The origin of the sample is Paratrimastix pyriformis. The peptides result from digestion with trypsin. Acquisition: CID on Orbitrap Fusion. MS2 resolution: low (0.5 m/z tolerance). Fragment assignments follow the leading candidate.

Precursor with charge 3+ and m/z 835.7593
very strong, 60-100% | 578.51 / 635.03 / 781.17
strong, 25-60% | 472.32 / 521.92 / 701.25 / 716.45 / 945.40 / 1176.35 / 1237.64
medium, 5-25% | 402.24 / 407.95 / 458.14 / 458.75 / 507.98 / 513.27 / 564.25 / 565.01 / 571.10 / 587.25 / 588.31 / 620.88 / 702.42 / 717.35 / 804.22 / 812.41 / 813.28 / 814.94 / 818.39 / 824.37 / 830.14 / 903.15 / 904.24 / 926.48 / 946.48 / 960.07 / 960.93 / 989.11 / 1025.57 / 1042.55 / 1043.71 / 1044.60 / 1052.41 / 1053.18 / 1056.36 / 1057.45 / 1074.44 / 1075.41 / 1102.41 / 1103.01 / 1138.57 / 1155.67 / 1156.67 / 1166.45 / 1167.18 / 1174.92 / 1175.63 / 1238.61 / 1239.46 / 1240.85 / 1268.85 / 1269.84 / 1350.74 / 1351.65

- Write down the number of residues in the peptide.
  19 residues long.

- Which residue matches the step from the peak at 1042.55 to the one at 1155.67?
  The gap amounts to 113.12; the matching residue is leucine or isoleucine (L/I) at residue mass 113.08.

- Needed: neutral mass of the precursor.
  That works out to 2504.256 Da: (m/z − 1.00728) × 3.

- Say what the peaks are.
  - y3 +VQR, 402.24
- y5 +GQ, 587.25
- y6 +N, 701.25
- y8 +DE, 945.40
- y9 +E, 1074.44
- y10 +Y, 1237.64
- y11 +L, 1350.74
- b5++, 407.95
- b6++ +E, 472.32
- b7 +V, 1042.55
- b7++, 521.92
- b8 +L, 1155.67
- b8++, 578.51
- b9 +L, 1268.85
- b9++, 635.03
- b10++ +Y, 716.45
- b11++ +E, 781.17
- b13++ +DE, 903.15
- b16++ +NGQ, 1052.41
- b17++ +V, 1102.41
- b18++ +Q, 1166.45
- y4-NH3, 513.27
- y7-H2O, 812.41
- y9-H2O, 1056.36
- y9-NH3, 1057.45
- b6-NH3, 926.48
- b7-NH3, 1025.57
- b8-NH3, 1138.57
- y8 isotope, 946.48
- b7 isotope, 1043.71
- y9 isotope, 1075.41
- b8 isotope, 1156.67
- y10 isotope, 1238.61
- b9 isotope, 1269.84
- y11 isotope, 1351.65

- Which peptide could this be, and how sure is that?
  * (tmt)-MARPEEVLLYEDENGQVQR 99%